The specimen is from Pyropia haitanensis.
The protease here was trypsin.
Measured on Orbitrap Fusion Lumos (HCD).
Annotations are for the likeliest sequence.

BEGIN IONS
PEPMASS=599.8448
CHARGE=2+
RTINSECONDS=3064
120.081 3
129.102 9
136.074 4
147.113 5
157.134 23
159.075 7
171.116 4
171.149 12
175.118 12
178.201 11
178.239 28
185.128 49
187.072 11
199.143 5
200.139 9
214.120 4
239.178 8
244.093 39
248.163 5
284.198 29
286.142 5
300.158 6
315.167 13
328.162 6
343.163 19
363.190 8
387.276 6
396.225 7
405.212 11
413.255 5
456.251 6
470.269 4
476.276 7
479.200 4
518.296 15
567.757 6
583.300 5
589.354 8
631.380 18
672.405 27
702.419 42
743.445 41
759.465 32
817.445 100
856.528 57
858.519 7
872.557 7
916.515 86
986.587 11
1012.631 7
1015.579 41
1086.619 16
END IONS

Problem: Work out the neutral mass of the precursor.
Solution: Applying (m/z − 1.00728) × 2 yields 1197.675 Da.

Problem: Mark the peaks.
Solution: y8 at 856.528, y7 at 743.445, b3 at 244.093, int VIA at 284.198, y6 at 672.405, b4 at 343.163, a4 at 315.167, y1 at 175.118, b2 at 187.072, y10 at 1012.631, a2 at 159.075, b5 at 456.251, y3 at 387.276, int GLD at 286.142

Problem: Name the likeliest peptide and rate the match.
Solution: DAGVIAGLDVLR, probability 99%